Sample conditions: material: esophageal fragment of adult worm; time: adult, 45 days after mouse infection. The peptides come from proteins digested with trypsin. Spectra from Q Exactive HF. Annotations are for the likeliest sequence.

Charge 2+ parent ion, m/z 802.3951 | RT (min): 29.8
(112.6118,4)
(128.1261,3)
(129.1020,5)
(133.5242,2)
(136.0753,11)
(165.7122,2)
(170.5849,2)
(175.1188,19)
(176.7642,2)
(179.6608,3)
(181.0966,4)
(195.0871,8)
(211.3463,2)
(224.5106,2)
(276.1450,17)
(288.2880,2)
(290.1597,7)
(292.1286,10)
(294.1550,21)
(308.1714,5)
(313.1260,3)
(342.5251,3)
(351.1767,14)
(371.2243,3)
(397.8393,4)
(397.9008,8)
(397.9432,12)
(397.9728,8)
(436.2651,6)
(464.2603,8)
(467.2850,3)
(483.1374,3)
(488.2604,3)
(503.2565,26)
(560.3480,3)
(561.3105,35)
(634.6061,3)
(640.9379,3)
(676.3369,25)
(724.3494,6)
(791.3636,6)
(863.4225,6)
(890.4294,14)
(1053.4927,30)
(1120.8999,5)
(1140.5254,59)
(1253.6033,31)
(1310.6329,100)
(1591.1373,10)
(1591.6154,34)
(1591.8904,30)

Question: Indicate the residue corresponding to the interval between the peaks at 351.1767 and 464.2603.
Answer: The residue matching the gap of 113.0836 is leucine or isoleucine (L/I), residue mass 113.0841.

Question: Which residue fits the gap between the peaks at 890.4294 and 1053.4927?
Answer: Gap: 163.0633 | Match: tyrosine (Y) | Residue mass: 163.0633

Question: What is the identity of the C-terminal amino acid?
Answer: It is arginine (R).

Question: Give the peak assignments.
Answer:
129.1020,a2
136.0753,Y immonium
175.1188,y1
195.0871,int(HG)
276.1450,b3-H2O
294.1550,b3
308.1714,int(HGL)
351.1767,b4
436.2651,a5
464.2603,b5
561.3105,y6
676.3369,y7
724.3494,y14 2+
791.3636,y8
890.4294,y9
1053.4927,y10
1140.5254,y11
1253.6033,y12
1310.6329,y13

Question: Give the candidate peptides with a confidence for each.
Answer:
1. GVHGLSYVDDGSGGKR (high)

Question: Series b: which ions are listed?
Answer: b3, b4 and b5.

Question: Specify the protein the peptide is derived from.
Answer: Major egg antigen (P12812), residues 253 to 268 (not unique: other genes encoding it, 6).

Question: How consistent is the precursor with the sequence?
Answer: The mass error is +0.4 ppm, as the calculated m/z is 802.3948.